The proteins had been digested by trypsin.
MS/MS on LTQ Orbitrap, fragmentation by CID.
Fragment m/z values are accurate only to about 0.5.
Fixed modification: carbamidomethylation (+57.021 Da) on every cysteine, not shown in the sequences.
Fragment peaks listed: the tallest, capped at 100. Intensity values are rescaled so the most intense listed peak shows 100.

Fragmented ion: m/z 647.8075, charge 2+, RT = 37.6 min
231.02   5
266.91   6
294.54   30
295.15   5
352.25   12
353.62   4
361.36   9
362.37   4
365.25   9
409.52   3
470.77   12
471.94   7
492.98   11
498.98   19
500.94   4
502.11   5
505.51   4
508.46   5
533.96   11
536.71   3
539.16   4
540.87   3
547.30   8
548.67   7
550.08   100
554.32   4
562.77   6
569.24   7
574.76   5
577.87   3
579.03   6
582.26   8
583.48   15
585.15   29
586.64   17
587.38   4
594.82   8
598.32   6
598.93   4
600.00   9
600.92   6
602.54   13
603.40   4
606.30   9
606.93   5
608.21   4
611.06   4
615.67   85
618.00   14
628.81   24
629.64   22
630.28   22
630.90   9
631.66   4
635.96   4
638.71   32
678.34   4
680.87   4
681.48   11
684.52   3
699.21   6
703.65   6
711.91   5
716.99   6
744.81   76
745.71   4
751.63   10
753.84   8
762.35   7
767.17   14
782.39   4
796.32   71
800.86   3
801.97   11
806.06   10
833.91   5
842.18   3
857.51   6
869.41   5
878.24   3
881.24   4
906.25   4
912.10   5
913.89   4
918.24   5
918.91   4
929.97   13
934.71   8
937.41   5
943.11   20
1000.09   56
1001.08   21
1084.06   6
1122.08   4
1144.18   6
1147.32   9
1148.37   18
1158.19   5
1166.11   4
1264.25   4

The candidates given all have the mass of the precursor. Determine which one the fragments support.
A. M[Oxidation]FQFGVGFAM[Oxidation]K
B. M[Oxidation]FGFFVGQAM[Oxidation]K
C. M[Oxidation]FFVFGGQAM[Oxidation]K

Select B (M[Oxidation]FGFFVGQAM[Oxidation]K).

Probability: 99%
Annotated peaks: {"266.91": "a2", "492.98": "y4", "498.98": "b4", "550.08": "y5", "638.71": "p-18^2", "796.32": "y7", "801.97": "b7", "912.10": "b8-18", "929.97": "b8", "943.11": "y8", "1000.09": "y9", "1001.08": "y9 isotope", "1147.32": "y10", "1148.37": "b10"}